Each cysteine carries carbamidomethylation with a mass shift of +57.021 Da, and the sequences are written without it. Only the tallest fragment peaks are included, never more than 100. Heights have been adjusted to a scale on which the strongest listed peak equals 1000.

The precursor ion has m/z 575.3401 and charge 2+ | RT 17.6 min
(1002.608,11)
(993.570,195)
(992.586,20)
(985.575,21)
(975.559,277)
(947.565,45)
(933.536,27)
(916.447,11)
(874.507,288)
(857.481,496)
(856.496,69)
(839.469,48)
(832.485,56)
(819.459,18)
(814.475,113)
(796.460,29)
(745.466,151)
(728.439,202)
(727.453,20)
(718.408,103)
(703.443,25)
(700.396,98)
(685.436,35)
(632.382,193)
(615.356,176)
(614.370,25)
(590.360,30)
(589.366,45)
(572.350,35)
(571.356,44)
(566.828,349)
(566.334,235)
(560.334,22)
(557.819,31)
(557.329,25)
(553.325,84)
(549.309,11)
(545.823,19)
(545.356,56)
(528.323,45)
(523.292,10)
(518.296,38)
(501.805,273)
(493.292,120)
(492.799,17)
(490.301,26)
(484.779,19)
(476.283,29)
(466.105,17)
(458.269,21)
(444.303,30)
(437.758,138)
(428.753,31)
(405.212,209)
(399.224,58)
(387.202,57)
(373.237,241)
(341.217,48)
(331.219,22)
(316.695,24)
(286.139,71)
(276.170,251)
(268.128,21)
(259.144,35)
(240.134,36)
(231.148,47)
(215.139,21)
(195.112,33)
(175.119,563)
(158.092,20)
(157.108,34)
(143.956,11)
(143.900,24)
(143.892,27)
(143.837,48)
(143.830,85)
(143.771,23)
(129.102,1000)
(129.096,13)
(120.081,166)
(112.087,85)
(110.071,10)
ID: FKELSTLRR
Reliability: 99%
Other possibilities: nothing close
Mass error: -0.8 ppm; Share of listed intensity explained: 65%; Bonds covered: 8 of 8; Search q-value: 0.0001; Protein: Spectrin alpha chain, non-erythrocytic 1 (SPTAN1, Q13813); Location: 29-37; Taxon: Homo sapiens; Observed mass: 1148.666 Da
Fragment assignments:
112.09 imm. R-17
120.08 imm. F
157.11 y1-18
158.09 y1-17
175.12 y1
215.14 int. TL
259.14 b2-17
276.17 b2
316.70 y5(2+)
331.22 y2
373.24 y6(2+)
387.20 b3-18
405.21 b3
428.75 y7-18(2+)
437.76 y7(2+)
444.30 y3
458.27 int. STLR
490.30 a4
492.80 y8-18(2+)
493.29 y8-17(2+)
501.81 y8(2+)
518.30 b4
528.32 y4-17
545.36 y4
566.33 prec-18(2+)
566.83 prec-17(2+)
614.37 y5-18
615.36 y5-17
632.38 y5
727.45 y6-18
728.44 y6-17
745.47 y6
819.46 b7
856.50 y7-18
857.48 y7-17
874.51 y7
947.57 a8
975.56 b8
985.58 y8-17
1002.61 y8

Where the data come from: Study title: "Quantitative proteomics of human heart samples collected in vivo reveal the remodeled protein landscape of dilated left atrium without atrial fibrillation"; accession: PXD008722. Sampled organism(s): Homo sapiens. The peptides come from proteins digested with trypsin. Setup: Q Exactive, HCD.